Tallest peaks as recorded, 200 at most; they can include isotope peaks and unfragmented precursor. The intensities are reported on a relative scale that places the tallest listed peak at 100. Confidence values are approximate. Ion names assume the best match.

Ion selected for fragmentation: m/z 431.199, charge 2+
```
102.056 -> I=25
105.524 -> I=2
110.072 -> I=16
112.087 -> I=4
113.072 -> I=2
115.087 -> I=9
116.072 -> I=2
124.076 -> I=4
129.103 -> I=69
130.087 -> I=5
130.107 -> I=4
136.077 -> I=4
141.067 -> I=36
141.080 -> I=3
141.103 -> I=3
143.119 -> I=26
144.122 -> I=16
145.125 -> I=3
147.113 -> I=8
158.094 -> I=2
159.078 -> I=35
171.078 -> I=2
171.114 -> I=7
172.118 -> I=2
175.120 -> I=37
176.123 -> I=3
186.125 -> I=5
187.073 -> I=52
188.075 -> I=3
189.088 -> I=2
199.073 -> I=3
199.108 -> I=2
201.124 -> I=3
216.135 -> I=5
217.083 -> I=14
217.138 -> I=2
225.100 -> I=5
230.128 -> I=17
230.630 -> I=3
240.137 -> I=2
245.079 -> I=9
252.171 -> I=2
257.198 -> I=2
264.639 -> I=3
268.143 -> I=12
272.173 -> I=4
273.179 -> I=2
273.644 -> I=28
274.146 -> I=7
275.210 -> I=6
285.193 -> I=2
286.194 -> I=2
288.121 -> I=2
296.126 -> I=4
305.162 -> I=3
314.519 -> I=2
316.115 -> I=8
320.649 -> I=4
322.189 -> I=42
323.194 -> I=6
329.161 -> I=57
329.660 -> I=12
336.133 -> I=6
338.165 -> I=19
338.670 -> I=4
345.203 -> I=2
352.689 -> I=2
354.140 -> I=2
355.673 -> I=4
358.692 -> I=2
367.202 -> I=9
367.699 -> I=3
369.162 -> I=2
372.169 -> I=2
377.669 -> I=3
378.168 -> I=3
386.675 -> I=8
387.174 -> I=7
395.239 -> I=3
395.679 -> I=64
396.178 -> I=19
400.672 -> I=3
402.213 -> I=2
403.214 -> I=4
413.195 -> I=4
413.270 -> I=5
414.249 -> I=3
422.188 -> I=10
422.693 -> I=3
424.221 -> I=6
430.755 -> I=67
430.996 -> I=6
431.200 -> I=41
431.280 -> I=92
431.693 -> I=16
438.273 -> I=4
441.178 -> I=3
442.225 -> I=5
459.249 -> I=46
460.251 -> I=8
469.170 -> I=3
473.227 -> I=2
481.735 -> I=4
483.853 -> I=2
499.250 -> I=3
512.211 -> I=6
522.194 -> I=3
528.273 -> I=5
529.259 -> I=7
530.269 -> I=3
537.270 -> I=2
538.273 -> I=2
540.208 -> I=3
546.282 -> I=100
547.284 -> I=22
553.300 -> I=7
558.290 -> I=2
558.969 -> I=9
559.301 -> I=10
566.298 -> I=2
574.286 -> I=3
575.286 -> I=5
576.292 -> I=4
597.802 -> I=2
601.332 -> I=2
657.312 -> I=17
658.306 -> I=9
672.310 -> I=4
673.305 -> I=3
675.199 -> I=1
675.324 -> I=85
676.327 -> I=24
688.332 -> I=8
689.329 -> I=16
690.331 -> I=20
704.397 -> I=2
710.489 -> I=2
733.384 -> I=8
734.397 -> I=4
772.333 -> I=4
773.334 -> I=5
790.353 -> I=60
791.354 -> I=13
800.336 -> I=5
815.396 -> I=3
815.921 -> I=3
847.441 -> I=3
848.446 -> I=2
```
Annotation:
175.120  y1
322.189  y2
459.249  y3
546.282  y4
273.644  y4++
675.324  y5
338.165  y5++
790.353  y6
395.679  y6++
187.073  b2
316.115  b3
540.208  b5
158.094  y1-NH3
305.162  y2-NH3
442.225  y3-NH3
528.273  y4-H2O
529.259  y4-NH3
264.639  y4-H2O++
657.312  y5-H2O
329.161  y5-H2O++
386.675  y6-H2O++
522.194  b5-H2O
159.078  a2
288.121  a3
512.211  a5
431.200  p++
189.088  int. ES-CO
199.073  int. ES-H2O
217.083  int. ES
225.100  int. SH
245.079  int. DE
336.133  int. ESH-H2O
354.140  int. ESH
372.169  int. SHF
469.170  int. DESH
102.056  Imm-E
110.072  Imm-H
112.087  Imm-R-NH3
176.123  y1 iso1
188.075  b2 iso1
274.146  y4++ iso1
323.194  y2 iso1
329.660  y5-H2O++ iso1
338.670  y5++ iso1
387.174  y6-H2O++ iso1
396.178  y6++ iso1
460.251  y3 iso1
547.284  y4 iso1
676.327  y5 iso1
791.354  y6 iso1
Matches:
1. ADESHFR, 0.99
Chemical formula: C36H52N12O13 | Calculated mass: 860.3777 Da | Cleavages seen: 6 of 6 | Protein: Penicillin binding protein transpeptidase domain (DEACI_0195, A0A8S0WQV9) | Species: Acididesulfobacillus acetoxydans | Residues the ladder does not order: none

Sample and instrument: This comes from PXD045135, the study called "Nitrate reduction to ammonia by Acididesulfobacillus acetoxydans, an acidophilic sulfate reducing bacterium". Sample species: Acididesulfobacillus acetoxydans. Experimental condition: strain: DSM 29876; material: cells; medium: anoxic basal medium with glycerol and yeast extract; time: mid-exponential phase; treatment: sulfate as electron acceptor (20 mM sulfate). The protein sample was treated with trypsin for digestion. Tandem mass spectra were obtained on Orbitrap Exploris 480 by means of HCD fragmentation.